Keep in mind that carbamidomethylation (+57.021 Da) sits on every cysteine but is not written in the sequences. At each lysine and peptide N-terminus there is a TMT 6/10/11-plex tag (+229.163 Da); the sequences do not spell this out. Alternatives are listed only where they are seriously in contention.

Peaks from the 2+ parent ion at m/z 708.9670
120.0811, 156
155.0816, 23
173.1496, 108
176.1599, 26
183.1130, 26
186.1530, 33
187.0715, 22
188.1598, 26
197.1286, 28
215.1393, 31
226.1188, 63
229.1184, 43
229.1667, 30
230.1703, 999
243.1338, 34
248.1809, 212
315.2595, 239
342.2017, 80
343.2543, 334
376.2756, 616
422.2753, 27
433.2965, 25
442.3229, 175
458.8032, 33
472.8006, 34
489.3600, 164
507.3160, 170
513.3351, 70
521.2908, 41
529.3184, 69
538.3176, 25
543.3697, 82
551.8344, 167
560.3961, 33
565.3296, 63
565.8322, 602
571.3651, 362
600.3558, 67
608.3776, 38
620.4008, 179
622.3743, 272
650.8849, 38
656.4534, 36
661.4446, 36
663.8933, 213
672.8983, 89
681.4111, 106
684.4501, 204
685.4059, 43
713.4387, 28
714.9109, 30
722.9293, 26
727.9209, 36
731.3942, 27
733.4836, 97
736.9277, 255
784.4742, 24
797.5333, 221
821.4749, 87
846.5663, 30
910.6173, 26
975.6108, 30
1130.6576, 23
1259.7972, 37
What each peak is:
  376.2756 y1
  507.3160 y2
  620.4008 y3
  733.4836 y4
  846.5663 y5
  975.6108 y6
  343.2543 b1
  442.3229 b2
  571.3651 b3
  684.4501 b4
  797.5333 b5
  910.6173 b6
  315.2595 a1
  543.3697 a3
  656.4534 a4
  342.2017 VEI internal
  230.1703 whole tag
Peptide: IVEILLMK
How sure: 99%
Other possibilities: none
Modified residues: only the fixed ones
Precursor mass error: +0.2 ppm
Bond coverage: 7 of 7
Neutral mass: 1415.919 Da
Order not shown by the fragments: none

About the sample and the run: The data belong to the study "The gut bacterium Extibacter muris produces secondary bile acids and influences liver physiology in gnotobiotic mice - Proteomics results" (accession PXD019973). In terms of species, the sample is from Mus musculus. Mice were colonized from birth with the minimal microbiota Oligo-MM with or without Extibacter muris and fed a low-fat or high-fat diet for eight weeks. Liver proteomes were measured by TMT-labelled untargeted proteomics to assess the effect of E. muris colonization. Experimental condition: material: liver. Proteins were cut into peptides with trypsin. MS used: Q Exactive HF.